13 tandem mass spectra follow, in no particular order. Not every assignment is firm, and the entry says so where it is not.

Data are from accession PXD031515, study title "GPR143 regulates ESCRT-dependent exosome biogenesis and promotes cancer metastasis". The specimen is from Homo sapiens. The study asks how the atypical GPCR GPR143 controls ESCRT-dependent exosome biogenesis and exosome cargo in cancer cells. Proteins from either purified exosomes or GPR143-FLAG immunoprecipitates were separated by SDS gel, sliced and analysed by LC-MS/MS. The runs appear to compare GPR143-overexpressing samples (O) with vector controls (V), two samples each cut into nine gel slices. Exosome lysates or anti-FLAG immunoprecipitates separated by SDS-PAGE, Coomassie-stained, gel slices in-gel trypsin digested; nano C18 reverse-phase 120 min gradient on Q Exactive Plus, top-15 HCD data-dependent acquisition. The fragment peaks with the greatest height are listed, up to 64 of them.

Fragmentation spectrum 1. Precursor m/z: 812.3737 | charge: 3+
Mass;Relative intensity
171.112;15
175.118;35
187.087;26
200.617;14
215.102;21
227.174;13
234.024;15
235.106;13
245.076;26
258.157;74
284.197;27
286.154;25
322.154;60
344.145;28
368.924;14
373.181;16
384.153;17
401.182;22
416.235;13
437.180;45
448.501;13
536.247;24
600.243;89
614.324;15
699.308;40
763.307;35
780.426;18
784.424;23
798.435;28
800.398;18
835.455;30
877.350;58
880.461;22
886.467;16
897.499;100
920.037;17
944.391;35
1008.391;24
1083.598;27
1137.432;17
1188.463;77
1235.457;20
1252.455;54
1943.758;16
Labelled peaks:
y1 +R	175.118
y2 +M(+15.99)	322.154
y3 +D	437.180
y4 +Y	600.243
y5 +Y	763.307
y6 +N	877.350
y7 +M	1008.391
y8 +E	1137.432
y9 +D	1252.455
b2 +IG	171.112
b3 +I	284.197
b8	798.435
b9 +V	897.499
y2-CH4SO	258.157
y3-CH4SO	373.181
y4-CH4SO	536.247
y5-CH4SO	699.308
y7-CH4SO	944.391
y9-CH4SO	1188.463
b8-H2O	780.426
int. VD	215.102
int. IL	227.174
int. DE	245.076
int. VW	286.154
int. VDE	344.145
int. WVD	401.182
Plausible peptides:
1) IGILDQSAVWVDEMNYYDM(+15.99)R selected as M+1, probability 0.99
PTMs: oxidation on M19 | Theoretical neutral mass: 2433.0981 Da | Share of listed intensity explained: 75% | Cleavages seen: 13 of 19 | From protein: Exocyst complex component 2 (EXOC2, Q96KP1)

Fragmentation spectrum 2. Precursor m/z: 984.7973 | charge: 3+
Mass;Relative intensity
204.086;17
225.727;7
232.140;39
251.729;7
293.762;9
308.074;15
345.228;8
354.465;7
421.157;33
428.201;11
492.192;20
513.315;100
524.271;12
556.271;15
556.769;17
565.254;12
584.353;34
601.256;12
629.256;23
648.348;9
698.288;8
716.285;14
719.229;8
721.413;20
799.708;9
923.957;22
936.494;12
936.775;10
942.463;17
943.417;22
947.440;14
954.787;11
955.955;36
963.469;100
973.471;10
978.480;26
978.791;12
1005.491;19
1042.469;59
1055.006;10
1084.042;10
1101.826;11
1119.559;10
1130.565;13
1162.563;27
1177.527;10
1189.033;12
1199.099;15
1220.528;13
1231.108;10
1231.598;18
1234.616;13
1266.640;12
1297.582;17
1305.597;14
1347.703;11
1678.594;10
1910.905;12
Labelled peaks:
y2 +GR	232.140
y3 +I	345.228
y5 +PA	513.315
y6 +A	584.353
y7 +H	721.413
y10++ +M(+15.99)QD	556.271
y12 +AD	1297.582
y18	1910.905
y18++	955.955
y19++ +V	1005.491
y20++ +V	1055.006
y23++ +SAG	1162.563
y24++ +H	1231.108
y25++ +A	1266.640
b2 +M(+15.99)C(+57.02)	308.074
b3 +L	421.157
b4 +A	492.192
b5 +H	629.256
b6 +S	716.285
b9 +AGV	943.417
b10 +V	1042.469
b23++	1220.528
y10-CH4SO++	524.271
y18-CH4SO++	923.957
y23-CH4SO++	1130.565
y24-CH4SO++	1199.099
y25-CH4SO++	1234.616
b4-CH4SO	428.201
b5-CH4SO	565.254
b6-H2O	698.288
b10-CH4SO	978.480
a5	601.256
precursor-CH4SO+++	963.469
precursor-H2O+++	978.791
y10++ 13C	556.769
y24++ 13C	1231.598
Plausible peptides:
1) M(+15.99)C(+57.02)LAHSAGVVPTSQSLADM(+15.99)QDHAPAIGR, probability 0.99
PTMs: oxidation on M1, carbamidomethylation on C2 and oxidation on M19 | Theoretical neutral mass: 2951.3688 Da | Precursor error: +0.4 ppm | Share of listed intensity explained: 78% | Cleavages seen: 15 of 27 | From protein: Proteasome adapter and scaffold protein ECM29 (ECPAS, Q5VYK3)

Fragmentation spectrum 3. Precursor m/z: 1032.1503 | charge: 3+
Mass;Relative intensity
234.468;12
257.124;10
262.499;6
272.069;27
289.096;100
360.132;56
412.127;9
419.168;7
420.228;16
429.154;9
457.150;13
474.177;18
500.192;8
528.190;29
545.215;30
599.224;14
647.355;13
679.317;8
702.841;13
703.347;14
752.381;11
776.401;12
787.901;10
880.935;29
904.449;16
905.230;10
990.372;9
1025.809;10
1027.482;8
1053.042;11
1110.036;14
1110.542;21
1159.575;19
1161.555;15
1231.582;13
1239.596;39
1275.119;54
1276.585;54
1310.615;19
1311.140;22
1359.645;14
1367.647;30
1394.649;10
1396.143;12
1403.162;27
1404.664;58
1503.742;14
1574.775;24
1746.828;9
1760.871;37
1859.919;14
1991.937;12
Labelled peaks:
y3 +C(+57.02)IK	420.228
y5 +NL	647.355
y6 +E	776.401
y8 +GA	904.449
y10 +EQ	1161.555
y11 +D	1276.585
y12 +K	1404.664
y12++	702.841
y13 +V	1503.742
y13++	752.381
y14 +A	1574.775
y14++	787.901
y15 +W	1760.871
y15++	880.935
y16 +V	1859.919
y19++ +DLM	1110.036
y20++ +V	1159.575
y21++ +C(+57.02)	1239.596
y22++ +A	1275.119
y23++ +A	1310.615
y24++ +N	1367.647
y25++ +A	1403.162
b2 +C(+57.02)Q	289.096
b3 +A	360.132
b4 +N	474.177
b5 +A	545.215
b9	990.372
y25-NH3++	1394.649
b2-NH3	272.069
b4-NH3	457.150
b5-NH3	528.190
b6-NH3	599.224
precursor-H2O+++	1025.809
int. ANA	257.124
y12++ 13C	703.347
y19++ 13C	1110.542
Plausible peptides:
1) C(+57.02)QANAAC(+57.02)VDLMVWAVKDEQGAENLC(+57.02)IK selected as M+1, probability 0.99
PTMs: carbamidomethylation on C1, carbamidomethylation on C7 and carbamidomethylation on C25 | Theoretical neutral mass: 3092.4188 Da | Share of listed intensity explained: 84% | Cleavages seen: 19 of 26 | From protein: Phosphatidylinositol 4-kinase alpha (PI4KA, P42356)

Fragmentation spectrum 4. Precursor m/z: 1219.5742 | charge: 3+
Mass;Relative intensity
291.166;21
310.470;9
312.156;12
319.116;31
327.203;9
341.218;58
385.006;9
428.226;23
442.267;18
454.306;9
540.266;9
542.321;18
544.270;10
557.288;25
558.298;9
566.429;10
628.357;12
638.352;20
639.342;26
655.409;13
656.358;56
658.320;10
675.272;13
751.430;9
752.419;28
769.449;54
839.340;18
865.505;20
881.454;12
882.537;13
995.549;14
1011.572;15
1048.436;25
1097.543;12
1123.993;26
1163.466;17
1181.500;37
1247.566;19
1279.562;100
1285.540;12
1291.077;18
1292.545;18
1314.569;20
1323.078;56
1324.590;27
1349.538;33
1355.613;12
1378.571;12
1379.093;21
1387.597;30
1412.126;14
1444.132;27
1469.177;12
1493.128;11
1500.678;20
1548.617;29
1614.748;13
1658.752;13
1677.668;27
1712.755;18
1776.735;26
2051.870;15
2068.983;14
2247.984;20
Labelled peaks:
y3 +GSK	291.166
y4 +H	428.226
y6 +TE	658.320
y9 +NM(+15.99)E	1048.436
y10 +D	1163.466
y12 +GE	1349.538
y12++	675.272
y14 +AQ	1548.617
y15 +E	1677.668
y15++	839.340
y16 +V	1776.735
y20++	1123.993
y21++ +D	1181.500
y23++ +PV	1279.562
y24++ +S	1323.078
y25++ +E	1387.597
y26++ +L	1444.132
y27++ +L	1500.678
b3 +NLL	341.218
b4 +T	442.267
b5 +D	557.288
b6 +V	656.358
b7 +L	769.449
b8 +L	882.537
b9 +E	1011.572
y12-CH4SO	1285.540
y16-CH4SO	1712.755
y23-CH4SO++	1247.566
y24-CH4SO++	1291.077
y24-NH3++	1314.569
y25-CH4SO++	1355.613
y25-NH3++	1379.093
y26-CH4SO++	1412.126
b5-NH3	540.266
b6-H2O	638.352
b6-NH3	639.342
b7-H2O	751.430
b7-NH3	752.419
b8-NH3	865.505
int. PVD	312.156
int. QVV	327.203
b5 13C	558.298
Plausible peptides:
1) NLLTDVLLESPVDGWQVVEAQGEDNM(+15.99)ETEHGSK selected as M+1, probability 0.98
PTMs: oxidation on M26 | Theoretical neutral mass: 3654.6996 Da | Share of listed intensity explained: 77% | Cleavages seen: 19 of 32 | From protein: Condensin-2 complex subunit G2 (NCAPG2, Q86XI2)

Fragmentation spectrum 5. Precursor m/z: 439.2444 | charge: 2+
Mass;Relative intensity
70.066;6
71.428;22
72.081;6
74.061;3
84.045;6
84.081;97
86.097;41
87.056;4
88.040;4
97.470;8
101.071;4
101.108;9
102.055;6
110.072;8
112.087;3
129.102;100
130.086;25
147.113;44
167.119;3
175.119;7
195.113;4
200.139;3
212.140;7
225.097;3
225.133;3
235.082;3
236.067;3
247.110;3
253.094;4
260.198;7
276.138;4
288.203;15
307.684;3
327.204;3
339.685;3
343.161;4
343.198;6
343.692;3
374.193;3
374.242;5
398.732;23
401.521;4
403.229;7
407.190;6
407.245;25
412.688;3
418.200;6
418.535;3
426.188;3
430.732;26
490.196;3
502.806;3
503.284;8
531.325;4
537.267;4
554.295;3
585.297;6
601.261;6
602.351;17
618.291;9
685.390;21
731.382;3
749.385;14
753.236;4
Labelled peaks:
y1 +K	147.113
y2 +I	260.198
y3 +N	374.242
y4 +E	503.284
y5 +V	602.351
y6 +M(+15.99)	749.385
b2 +KM(+15.99)	276.138
b5 +VEN	618.291
b6 +I	731.382
y1-H2O	129.102
y1-NH3	130.086
y6-CH4SO	685.390
b2-CH4SO	212.140
b5-CH4SO	554.295
b5-NH3	601.261
a1	101.108
precursor-CH4SO++	407.245
precursor-NH3++	430.732
int. VEN	343.161
int. M(+15.99)VEN	490.196
immonium V	72.081
immonium E-H2O	84.045
immonium K-NH3	84.081
immonium L/I	86.097
immonium N	87.056
immonium E	102.055
Plausible peptides:
1) KM(+15.99)VENIK, probability 0.98
PTMs: oxidation on M2 | Theoretical neutral mass: 876.4739 Da | Precursor error: +0.4 ppm | Share of listed intensity explained: 71% | Cleavages seen: 6 of 6

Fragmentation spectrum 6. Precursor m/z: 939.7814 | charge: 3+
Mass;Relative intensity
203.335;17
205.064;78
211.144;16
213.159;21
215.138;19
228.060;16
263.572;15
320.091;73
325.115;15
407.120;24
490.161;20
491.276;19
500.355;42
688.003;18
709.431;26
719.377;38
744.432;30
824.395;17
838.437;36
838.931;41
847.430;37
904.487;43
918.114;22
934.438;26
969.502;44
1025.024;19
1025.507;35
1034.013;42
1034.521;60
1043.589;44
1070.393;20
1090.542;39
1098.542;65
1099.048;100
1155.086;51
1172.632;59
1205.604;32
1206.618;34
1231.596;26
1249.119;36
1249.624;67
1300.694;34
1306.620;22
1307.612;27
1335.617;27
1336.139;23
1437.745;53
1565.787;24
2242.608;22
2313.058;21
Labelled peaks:
y4	500.355
y6 +ED	744.432
y8 +WL	1043.589
y9 +E	1172.632
y10 +Q	1300.694
y11 +H	1437.745
y11++	719.377
y12 +Q	1565.787
y13++ +Q	847.430
y15++ +MI	969.502
y16++ +E	1034.013
y17++ +E	1098.542
y18++ +L	1155.086
y19++ +T	1205.604
y20++ +S	1249.119
y21++ +D	1306.620
b2 +M(+15.99)G	205.064
b3 +D	320.091
b4 +S	407.120
y13-H2O++	838.437
y13-NH3++	838.931
y16-H2O++	1025.024
y16-NH3++	1025.507
b5-H2O	490.161
precursor-CH4SO+++	918.114
int. LV	213.159
int. TL	215.138
y16++ 13C	1034.521
y17++ 13C	1099.048
y20++ 13C	1249.624
Plausible peptides:
1) M(+15.99)GDSTLEEMIQQHQEWLEDLVIR selected as M+1, probability 0.99
PTMs: oxidation on M1 | Theoretical neutral mass: 2815.3157 Da | Share of listed intensity explained: 73% | Cleavages seen: 15 of 22 | From protein: TATA-binding protein-associated factor 172 (BTAF1, O14981)

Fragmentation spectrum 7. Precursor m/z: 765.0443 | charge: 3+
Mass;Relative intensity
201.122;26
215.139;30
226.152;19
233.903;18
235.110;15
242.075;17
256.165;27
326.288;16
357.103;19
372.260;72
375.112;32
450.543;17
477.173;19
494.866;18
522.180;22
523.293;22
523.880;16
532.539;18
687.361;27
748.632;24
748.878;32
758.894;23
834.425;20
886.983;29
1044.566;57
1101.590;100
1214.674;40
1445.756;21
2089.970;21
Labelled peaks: no assignments
Plausible peptides: unassigned

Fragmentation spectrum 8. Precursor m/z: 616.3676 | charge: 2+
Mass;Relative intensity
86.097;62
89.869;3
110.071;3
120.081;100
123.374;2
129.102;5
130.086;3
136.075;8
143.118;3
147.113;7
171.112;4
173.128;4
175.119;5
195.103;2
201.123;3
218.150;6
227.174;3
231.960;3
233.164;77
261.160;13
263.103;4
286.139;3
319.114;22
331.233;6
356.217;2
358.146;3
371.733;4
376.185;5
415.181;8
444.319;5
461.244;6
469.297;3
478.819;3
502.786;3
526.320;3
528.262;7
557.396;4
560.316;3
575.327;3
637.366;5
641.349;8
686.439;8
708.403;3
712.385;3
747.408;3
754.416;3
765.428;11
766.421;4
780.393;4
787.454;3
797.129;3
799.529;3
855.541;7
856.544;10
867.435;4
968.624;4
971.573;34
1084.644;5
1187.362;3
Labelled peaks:
y1 +K	147.113
y4 +ALI	444.319
y5 +I	557.396
y7 +WL	856.544
b8	971.573
b9 +I	1084.644
y1-H2O	129.102
y1-NH3	130.086
b3-NH3	358.146
int. LI	227.174
int. FWLI	560.316
immonium L/I	86.097
immonium F	120.081
Plausible peptides:
1) (+42.01)-ANFWLIALIK selected as M+1, probability 0.98
PTMs: acetylation on the N-terminus | Theoretical neutral mass: 1229.7172 Da | Share of listed intensity explained: 45% | Cleavages seen: 5 of 9

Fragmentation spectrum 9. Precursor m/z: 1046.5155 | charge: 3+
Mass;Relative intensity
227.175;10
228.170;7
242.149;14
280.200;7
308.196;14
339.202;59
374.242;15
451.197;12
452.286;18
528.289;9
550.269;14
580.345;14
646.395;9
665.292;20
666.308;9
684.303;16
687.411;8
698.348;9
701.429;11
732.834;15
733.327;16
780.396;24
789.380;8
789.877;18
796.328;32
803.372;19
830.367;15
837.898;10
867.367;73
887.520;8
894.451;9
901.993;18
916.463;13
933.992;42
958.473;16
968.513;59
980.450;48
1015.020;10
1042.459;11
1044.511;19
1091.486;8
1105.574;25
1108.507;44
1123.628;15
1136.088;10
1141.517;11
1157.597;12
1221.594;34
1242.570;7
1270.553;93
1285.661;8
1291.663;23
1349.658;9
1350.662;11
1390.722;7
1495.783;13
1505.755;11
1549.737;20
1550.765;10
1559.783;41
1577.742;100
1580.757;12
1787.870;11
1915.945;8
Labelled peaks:
y3 +M(+15.99)ER	451.197
y4 +V	550.269
y5 +D	665.292
y6 +M	796.328
y7 +A	867.367
y8 +I	980.450
y9 +Q	1108.507
y10 +I	1221.594
y11 +Q	1349.658
y13 +PL	1559.783
y13++	780.396
y16++ +PPL	933.992
y19++ +DVE	1105.574
b7	830.367
b9 +PD	1042.459
b10 +V	1141.517
b11 +E	1270.553
b12++ +P	684.303
b13++ +P	732.834
b14 +L	1577.742
b14++	789.380
b15++ +P	837.898
b16 +L	1787.870
b16++	894.451
b17 +Q	1915.945
b17++	958.473
b18++ +I	1015.020
y7-CH4SO	803.372
y8-CH4SO	916.463
y9-CH4SO	1044.511
y9-NH3	1091.486
y10-CH4SO	1157.597
y11-CH4SO	1285.661
y11-H2O++	666.308
y13-CH4SO	1495.783
y16-CH4SO++	901.993
a11	1242.570
a14	1549.737
int. LQ	242.149
int. PPL	308.196
int. PLQ	339.202
int. LPLQ	452.286
int. PLQIQ	580.345
int. PPLPLQ	646.395
b13++ 13C	733.327
b14++ 13C	789.877
y11 13C	1350.662
a14 13C	1550.765
Plausible peptides:
1) VDENDTRPDVEPPLPLQIQIAMDVM(+15.99)ER selected as M+1, probability 0.99
PTMs: oxidation on M25 | Theoretical neutral mass: 3135.5217 Da | Share of listed intensity explained: 83% | Cleavages seen: 18 of 26 | From protein: TELO2-interacting protein 1 homolog (TTI1, O43156)

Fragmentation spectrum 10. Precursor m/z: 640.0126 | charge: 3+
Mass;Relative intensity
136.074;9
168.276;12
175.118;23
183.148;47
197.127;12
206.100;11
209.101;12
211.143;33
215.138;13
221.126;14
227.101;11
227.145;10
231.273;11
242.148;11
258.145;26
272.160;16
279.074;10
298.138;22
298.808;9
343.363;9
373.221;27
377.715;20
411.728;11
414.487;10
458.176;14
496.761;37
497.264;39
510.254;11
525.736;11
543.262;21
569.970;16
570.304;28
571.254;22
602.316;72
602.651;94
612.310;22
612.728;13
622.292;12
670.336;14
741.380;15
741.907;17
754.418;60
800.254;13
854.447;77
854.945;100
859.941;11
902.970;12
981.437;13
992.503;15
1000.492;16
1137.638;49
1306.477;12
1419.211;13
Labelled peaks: no assignments
Plausible peptides: none found

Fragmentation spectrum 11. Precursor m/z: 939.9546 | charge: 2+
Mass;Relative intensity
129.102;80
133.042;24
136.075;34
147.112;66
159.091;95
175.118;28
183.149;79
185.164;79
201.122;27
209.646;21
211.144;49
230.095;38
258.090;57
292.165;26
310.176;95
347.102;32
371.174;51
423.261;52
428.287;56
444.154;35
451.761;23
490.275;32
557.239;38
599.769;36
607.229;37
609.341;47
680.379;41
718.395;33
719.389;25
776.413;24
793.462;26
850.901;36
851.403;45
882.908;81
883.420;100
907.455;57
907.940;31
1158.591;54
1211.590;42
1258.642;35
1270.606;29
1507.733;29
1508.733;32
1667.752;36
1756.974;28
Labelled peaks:
y1 +K	147.112
y2 +Y	310.176
y3 +L	423.261
y4 +W	609.341
y5 +A	680.379
y6 +I	793.462
y9 +AM(+15.99)F	1158.591
y12 +GEY	1507.733
y13 +C(+57.02)	1667.752
y14++ +P	882.908
b2 +LP	211.144
b3 +C(+57.02)	371.174
b5 +GE	557.239
y1-H2O	129.102
y2-H2O	292.165
y14-CH4SO++	850.901
a2	183.149
precursor-CH4SO++	907.455
int. PC(+57.02)-CO	230.095
int. PC(+57.02)	258.090
int. C(+57.02)GE	347.102
int. PC(+57.02)GE	444.154
immonium C(cam)	133.042
immonium Y	136.075
immonium W	159.091
y14-CH4SO++ 13C	851.403
y14++ 13C	883.420
y12 13C	1508.733
Plausible peptides:
1) LPC(+57.02)GEYAM(+15.99)FIAWLYK selected as M+1, probability 0.99
PTMs: carbamidomethylation on C3 and oxidation on M8 | Theoretical neutral mass: 1876.8892 Da | Share of listed intensity explained: 71% | Cleavages seen: 11 of 14 | From protein: Condensin-2 complex subunit D3 (NCAPD3, P42695)

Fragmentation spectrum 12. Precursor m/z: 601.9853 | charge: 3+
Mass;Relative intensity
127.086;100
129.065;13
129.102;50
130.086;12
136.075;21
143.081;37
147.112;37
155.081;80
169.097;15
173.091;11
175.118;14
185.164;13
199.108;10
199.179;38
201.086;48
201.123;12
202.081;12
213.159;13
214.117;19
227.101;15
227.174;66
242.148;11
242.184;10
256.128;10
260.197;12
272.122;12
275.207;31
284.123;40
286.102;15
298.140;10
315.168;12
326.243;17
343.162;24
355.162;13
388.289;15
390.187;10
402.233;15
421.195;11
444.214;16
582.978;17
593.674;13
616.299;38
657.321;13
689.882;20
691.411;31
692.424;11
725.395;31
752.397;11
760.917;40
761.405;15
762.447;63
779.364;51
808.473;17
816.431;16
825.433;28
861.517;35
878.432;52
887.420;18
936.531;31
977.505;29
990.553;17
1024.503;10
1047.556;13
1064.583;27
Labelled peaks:
y1 +K	147.112
y2 +K	275.207
y3 +L	388.289
y6 +C(+57.02)LF	808.473
y7 +Q	936.531
y8 +Q	1064.583
y11++ +SNI	689.882
y12++ +A	725.395
y13++ +A	760.917
y14++ +E	825.433
y15+++ +P	582.978
b2 +GP	155.081
b3 +E	284.123
b4 +A	355.162
y1-H2O	129.102
y1-NH3	130.086
y8-NH3	1047.556
y13-NH3++	752.397
y14-H2O++	816.431
a2	127.086
a3	256.128
int. EAA	272.122
int. PEA	298.140
int. SNI	315.168
int. C(+57.02)LF	421.195
Plausible peptides:
1) GPEAASNIQQC(+57.02)LFLKK, probability 0.99
PTMs: carbamidomethylation on C11 | Theoretical neutral mass: 1802.9349 Da | Precursor error: -0.5 ppm | Share of listed intensity explained: 44% | Cleavages seen: 11 of 15 | From protein: E3 ubiquitin-protein ligase TRIM32 (TRIM32, Q13049)

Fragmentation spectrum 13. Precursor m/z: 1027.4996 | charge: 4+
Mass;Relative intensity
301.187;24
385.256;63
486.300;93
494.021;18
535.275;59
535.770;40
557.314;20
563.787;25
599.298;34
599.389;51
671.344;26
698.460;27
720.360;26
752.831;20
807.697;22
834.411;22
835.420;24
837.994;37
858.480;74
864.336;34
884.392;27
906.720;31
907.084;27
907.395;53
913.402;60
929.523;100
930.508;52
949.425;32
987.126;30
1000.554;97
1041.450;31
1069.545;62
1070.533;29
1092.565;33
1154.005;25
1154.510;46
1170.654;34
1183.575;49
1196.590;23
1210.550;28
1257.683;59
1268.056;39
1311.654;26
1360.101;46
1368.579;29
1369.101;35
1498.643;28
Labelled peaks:
y3 +LPR	385.256
y4 +T	486.300
y5 +L	599.389
y6 +V	698.460
y7 +C(+57.02)	858.480
y8 +A	929.523
y9 +A	1000.554
y10++ +L	557.314
y11 +G	1170.654
y12 +S	1257.683
y31+++	1183.575
b6	671.344
b7 +Y	834.411
b8 +D	949.425
b17++	1041.450
b19++ +PQ	1154.005
b20++ +L	1210.550
b21++ +D	1268.056
b23++ +NS	1368.579
y16-NH3++	835.420
b23-NH3++	1360.101
b19++ 13C	1154.510
b23++ 13C	1369.101
Plausible peptides:
1) TGYVHIYDVEKDC(+57.02)WEEGPQLDNSISGLAAC(+57.02)VLTLPR selected as M+1, probability 0.98
PTMs: carbamidomethylation on C13 and carbamidomethylation on C30 | Theoretical neutral mass: 4104.9561 Da | Share of listed intensity explained: 56% | Cleavages seen: 19 of 35 | From protein: Kelch-like protein 22 (KLHL22, Q53GT1)